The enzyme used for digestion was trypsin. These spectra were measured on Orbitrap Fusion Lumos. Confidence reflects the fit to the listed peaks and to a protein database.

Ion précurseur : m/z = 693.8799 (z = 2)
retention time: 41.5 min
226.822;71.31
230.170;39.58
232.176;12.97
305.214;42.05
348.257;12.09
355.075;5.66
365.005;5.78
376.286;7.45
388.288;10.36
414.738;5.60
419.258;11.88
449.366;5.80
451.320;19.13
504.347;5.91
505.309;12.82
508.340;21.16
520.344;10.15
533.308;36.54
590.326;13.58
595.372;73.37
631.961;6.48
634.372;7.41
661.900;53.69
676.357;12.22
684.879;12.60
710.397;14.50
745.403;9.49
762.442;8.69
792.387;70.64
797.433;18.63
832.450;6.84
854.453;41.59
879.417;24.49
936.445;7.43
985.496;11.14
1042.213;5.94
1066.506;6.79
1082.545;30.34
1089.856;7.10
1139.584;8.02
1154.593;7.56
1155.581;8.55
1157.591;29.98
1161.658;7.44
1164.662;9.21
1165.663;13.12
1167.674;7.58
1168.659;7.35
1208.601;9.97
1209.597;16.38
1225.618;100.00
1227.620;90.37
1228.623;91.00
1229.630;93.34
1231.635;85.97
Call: (+304.21)-PMGSDSGK(+304.21)
Match confidence: 0.99
PTMs: a TMTpro tag on the N-terminus and a TMTpro tag on K8
Elemental formula: C46[13C]14H101N11[15N]4O19S
Mass error: -1.3 ppm
Explained intensity: 31%
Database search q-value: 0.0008
Precursor neutral mass: 1385.745 Da
Fragment assignments:
305.214,whole tag
451.320,y1
505.309,a2
508.340,y2
533.308,b2
590.326,b3
595.372,y3
684.879,precursor-H2O^2+
710.397,y4
792.387,b5
797.433,y5
854.453,y6
879.417,b6
936.445,b7
985.496,y7